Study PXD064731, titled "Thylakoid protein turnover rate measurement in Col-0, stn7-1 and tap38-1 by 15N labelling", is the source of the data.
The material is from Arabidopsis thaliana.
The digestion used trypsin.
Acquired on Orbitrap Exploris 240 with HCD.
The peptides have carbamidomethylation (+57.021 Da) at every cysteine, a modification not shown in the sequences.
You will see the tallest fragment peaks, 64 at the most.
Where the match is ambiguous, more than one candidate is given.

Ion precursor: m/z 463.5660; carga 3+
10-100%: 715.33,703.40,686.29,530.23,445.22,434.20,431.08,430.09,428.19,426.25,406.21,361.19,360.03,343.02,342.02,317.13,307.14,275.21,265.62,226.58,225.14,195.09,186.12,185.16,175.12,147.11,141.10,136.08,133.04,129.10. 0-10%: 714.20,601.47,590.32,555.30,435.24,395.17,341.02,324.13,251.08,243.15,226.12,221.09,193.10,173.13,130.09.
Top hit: GHEAYQLEGEKK
Conf.: confident, 99%
Modifications: none; Elemental formula: C60H93N17O21; Theoretical neutral mass: 1387.6732 Da; Bond coverage: 7 of 11; Precursor neutral mass: 1387.676 Da; Order taken from the database: G1-H2, Y5-Q6, E8-E10
Ions assigned: 129.10 (y1-H2O) | 136.08 (immonium Y) | 147.11 (y1) | 275.21 (y2) | 703.40 (y6) | 195.09 (b2) | 686.29 (b6) | 395.17 (b4) | 590.32 (y5) | 324.13 (b3) | 130.09 (y1-NH3)